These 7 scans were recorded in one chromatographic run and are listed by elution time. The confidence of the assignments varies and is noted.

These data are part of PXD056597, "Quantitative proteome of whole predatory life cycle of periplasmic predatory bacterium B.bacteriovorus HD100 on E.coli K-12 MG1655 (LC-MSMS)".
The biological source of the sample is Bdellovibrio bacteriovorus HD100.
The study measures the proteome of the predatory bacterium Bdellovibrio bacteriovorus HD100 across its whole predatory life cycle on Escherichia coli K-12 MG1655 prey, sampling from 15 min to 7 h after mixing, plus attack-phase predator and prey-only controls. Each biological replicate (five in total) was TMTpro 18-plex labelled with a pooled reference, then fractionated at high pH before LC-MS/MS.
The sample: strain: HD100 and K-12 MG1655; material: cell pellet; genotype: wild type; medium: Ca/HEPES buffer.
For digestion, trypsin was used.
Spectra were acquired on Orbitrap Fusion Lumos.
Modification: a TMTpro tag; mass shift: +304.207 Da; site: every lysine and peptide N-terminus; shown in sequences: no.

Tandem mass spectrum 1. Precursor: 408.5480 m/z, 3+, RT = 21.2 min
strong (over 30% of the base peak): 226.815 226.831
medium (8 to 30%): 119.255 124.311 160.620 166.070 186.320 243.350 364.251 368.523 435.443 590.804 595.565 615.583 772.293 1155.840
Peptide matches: no confident match
Observed mass: 1222.622 Da

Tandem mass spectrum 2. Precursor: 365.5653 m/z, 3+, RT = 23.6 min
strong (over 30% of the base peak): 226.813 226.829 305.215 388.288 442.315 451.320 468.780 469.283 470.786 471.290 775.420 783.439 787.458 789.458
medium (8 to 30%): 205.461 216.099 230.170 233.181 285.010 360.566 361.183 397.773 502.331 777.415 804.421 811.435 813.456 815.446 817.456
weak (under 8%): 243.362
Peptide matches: no peptide assigned
Observed mass: 1093.674 Da

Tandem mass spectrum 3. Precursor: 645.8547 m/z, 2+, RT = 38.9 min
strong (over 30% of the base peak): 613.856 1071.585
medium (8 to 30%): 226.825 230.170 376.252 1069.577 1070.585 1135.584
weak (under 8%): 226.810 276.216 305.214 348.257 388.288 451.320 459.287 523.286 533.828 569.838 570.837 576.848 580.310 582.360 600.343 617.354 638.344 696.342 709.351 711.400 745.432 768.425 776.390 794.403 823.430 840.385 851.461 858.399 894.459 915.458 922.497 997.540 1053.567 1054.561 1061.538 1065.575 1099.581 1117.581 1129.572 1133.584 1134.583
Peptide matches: not identified
Observed mass: 1289.695 Da

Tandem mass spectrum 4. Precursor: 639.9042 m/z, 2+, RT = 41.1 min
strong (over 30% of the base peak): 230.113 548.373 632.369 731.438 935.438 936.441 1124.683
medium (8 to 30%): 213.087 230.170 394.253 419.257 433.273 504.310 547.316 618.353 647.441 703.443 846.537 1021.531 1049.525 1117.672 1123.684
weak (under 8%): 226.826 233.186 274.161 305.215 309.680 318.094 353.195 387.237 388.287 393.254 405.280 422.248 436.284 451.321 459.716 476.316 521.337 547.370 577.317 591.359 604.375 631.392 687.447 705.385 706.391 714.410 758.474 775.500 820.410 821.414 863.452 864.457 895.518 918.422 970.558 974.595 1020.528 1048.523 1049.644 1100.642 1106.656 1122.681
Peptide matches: unassigned
Observed mass: 1277.794 Da

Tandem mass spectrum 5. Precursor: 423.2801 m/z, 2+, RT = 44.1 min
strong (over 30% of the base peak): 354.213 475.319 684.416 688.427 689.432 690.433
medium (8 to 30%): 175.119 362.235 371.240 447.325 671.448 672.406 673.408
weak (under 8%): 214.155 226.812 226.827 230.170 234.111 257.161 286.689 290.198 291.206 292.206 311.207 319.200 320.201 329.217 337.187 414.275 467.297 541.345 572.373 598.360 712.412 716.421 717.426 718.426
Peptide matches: unidentified
Observed mass: 844.546 Da

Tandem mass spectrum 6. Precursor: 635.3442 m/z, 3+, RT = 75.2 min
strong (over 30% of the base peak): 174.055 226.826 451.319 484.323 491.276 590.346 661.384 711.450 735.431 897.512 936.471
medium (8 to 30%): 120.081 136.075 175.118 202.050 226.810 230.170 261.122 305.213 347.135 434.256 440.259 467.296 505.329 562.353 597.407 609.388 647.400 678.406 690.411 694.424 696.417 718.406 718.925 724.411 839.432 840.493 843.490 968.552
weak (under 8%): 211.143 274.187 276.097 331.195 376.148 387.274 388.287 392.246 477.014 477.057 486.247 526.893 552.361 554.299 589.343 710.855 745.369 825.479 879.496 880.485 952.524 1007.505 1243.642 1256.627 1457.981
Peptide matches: {"STPAGGM[Oxidation]YRDPK": 0.40}
Observed mass: 1903.011 Da
Explained peaks: 136.075 Y immonium; 305.213 cleaved tag; 392.246 b1; 451.319 y1; 562.353 a3; 590.346 b3; 661.384 b4; 690.411 a5; 718.406 b5; 1243.642 y8

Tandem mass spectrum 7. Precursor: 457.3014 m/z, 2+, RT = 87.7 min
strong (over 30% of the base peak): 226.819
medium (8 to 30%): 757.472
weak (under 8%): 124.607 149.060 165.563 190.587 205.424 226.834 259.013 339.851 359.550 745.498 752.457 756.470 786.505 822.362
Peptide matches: unknown
Observed mass: 912.588 Da